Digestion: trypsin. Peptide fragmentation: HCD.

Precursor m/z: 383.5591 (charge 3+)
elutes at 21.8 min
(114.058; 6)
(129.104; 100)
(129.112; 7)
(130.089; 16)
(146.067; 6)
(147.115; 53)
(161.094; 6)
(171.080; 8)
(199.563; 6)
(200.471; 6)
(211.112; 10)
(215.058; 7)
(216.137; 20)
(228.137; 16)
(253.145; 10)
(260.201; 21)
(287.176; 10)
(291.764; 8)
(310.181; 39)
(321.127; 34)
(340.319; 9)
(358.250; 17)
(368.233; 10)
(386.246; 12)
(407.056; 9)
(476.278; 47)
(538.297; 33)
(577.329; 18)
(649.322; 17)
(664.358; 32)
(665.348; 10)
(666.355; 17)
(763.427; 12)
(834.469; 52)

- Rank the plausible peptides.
  VSKAVSTSELK - firm

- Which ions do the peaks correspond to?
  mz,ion
129.104,y1-H2O
147.115,y1
834.469,y8
476.278,y4
664.358,y6
260.201,y2
577.329,y5
358.250,a4
130.089,y1-NH3
386.246,b4
763.427,y7
287.176,internal SKA
368.233,b4-H2O

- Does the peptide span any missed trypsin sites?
  The peptide has 1, after K3.